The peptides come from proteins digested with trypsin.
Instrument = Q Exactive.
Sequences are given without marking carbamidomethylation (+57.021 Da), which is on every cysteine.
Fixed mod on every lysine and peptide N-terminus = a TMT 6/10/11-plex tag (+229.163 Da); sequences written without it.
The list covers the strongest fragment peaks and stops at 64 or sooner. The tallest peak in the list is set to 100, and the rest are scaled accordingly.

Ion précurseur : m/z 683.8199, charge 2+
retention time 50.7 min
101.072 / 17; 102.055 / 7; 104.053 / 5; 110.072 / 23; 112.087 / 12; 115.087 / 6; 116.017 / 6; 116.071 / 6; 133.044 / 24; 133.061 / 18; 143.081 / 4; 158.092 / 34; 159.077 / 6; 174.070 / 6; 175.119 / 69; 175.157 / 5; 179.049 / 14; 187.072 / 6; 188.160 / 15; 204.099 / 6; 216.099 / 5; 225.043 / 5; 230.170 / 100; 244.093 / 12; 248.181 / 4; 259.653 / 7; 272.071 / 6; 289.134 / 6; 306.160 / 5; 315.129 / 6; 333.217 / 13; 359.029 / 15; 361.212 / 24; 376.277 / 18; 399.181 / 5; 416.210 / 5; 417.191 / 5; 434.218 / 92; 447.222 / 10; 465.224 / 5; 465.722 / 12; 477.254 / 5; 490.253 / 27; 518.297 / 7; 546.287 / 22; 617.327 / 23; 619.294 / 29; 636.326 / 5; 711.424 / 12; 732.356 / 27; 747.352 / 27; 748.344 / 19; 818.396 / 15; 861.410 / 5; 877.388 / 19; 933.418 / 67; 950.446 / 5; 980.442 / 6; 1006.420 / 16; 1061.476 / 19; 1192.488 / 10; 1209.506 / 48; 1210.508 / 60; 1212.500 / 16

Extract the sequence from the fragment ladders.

The precursor's neutral mass is 1365.625 Da, given m/z 683.8199 and charge 2+.

Beginning at water plus a proton (19.018), read the y ions from the C-terminus:
y1 175.119: +156.101 = R
y2 306.160: +131.041 = M
y3 434.218: +128.058 = Q
y 748.344: +314.126 = maybe Q + W; order not shown
y 877.388: +129.044 = E
y 1006.420: +129.032 = E
Delta mass, final y ion to intact peptide (MH+): 360.21 = M with the terminal +229.16

Take a proton (1.007) as the start and read the b series from the N-terminus:
b1 361.212: +360.205 = M with the terminal +229.16
b2 490.253: +129.041 = E
b3 619.294: +129.041 = E
b4 747.352: +128.058 = Q
b5 818.396: +71.044 = A
b6 933.418: +115.022 = D
b7 1061.476: +128.058 = Q
Step from the final b ion to the whole peptide (MH+ - H2O): 287.15 = maybe M + R, or T + W; order not shown

We match the spectrum to MEEQADQMR, calculated mass 1365.622 Da.

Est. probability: 99%
Identified fragments: 175.119 -> y1, 306.160 -> y2, 434.218 -> y3, 748.344 -> y6, 877.388 -> y7, 1006.420 -> y8, 361.212 -> b1, 490.253 -> b2, 619.294 -> b3, 747.352 -> b4, 818.396 -> b5, 933.418 -> b6, 1061.476 -> b7, 158.092 -> y1-NH3, 289.134 -> y2-NH3, 416.210 -> y3-H2O, 417.191 -> y3-NH3, 333.217 -> a1, 159.077 -> int(AD-CO), 187.072 -> int(AD), 216.099 -> int(DQ-CO), 244.093 -> int(DQ), 315.129 -> int(QAD), 101.072 -> Imm-Q, 102.055 -> Imm-E, 104.053 -> Imm-M, 112.087 -> Imm-R-NH3, 230.170 -> whole tag